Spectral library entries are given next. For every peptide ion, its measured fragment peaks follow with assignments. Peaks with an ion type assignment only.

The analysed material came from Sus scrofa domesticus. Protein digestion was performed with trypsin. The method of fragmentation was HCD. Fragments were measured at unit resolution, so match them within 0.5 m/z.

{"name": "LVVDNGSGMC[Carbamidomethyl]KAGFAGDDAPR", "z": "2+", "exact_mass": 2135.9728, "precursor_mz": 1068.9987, "peak_list": [[343.1,999,"y3"],[1060.1,858,"precursor-H2O(2+)"],[976.5,772,"y10"],[905.5,712,"y9"],[855.7,646,"y17(2+)"],[458.1,516,"y4"],[213.1,469,"b2"],[1264.7,402,"y12"],[185.1,401,"a2"],[963.3,379,"y19(2+)"],[848.3,330,"y8"],[701.2,325,"y7"],[798.8,323,"y16(2+)"],[913.3,314,"y18(2+)"],[630.4,267,"y6"],[770.3,248,"y15(2+)"],[1232.7,219,"b12"],[1104.4,196,"y11"],[158.0,188,"y1-NH3"],[977.5,178,"y10 M+1"]]}
Estimated confidence: firm, 99%